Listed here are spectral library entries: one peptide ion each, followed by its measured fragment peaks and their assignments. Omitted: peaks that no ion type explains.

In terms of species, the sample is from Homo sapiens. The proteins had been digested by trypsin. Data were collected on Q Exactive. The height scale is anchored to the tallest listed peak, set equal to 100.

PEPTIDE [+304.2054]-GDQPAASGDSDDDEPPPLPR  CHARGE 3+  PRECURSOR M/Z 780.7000
158.092,4% y1-NH3+
175.118,19% y1+
195.112,5% internal PP
231.061,4% internal DD
255.144,7% y2-NH3+
260.087,5% internal SGD
272.171,33% y2+
290.185,28% y5++
308.195,5% internal PPL
338.710,37% y6++
362.229,4% b1+
405.248,5% internal PPPL
477.257,39% b2+
482.308,30% y4+
562.333,4% y5-NH3+
579.361,39% y5+
605.316,79% b3+
676.413,100% y6+
773.408,20% b5+
844.441,15% b6+
931.473,5% b7+
Reliability: secure, 99%